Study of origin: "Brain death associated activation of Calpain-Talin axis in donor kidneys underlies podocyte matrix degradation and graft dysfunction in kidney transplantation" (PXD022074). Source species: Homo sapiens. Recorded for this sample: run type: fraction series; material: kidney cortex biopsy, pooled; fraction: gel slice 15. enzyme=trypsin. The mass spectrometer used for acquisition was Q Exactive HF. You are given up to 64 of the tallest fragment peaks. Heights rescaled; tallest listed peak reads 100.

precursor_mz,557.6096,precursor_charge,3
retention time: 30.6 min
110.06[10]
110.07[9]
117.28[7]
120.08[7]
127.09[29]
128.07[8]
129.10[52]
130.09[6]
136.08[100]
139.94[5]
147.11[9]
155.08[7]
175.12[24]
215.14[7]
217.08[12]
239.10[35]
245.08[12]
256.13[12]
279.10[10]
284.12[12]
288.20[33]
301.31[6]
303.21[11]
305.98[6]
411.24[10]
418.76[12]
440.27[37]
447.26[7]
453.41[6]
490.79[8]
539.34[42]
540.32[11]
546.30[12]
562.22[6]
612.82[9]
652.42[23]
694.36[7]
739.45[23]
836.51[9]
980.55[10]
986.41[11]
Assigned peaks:
m/z 147.11: y1 +K
m/z 303.21: y2 +R
m/z 440.27: y3 +H
m/z 539.34: y4 +V
m/z 652.42: y5 +I
m/z 739.45: y6 +S
m/z 836.51: y7 +P
m/z 418.76: y7++
m/z 447.26: y8++ +G
m/z 980.55: y9 +S
m/z 490.79: y9++
m/z 612.82: y11++ +DE
m/z 694.36: y12++ +Y
m/z 155.08: b1 +(+26)-Q
m/z 284.12: b2 +E
m/z 562.22: b4 +YD
m/z 129.10: y1-H2O
m/z 130.09: y1-NH3
m/z 546.30: y10-H2O++
m/z 127.09: a1
m/z 256.13: a2
m/z 217.08: internal-ES
m/z 245.08: internal-DE
m/z 279.10: internal-YD
m/z 110.07: imm. H
m/z 136.08: imm. Y
Proposed peptides:
1. (+26)-QEYDESGPSIVHRK	90%
Modified residues: an acetaldehyde adduct on the N-terminus | Calculated monoisotopic mass: 1669.8060 Da | Error: +0.6 ppm | Residues the ladder does not order: none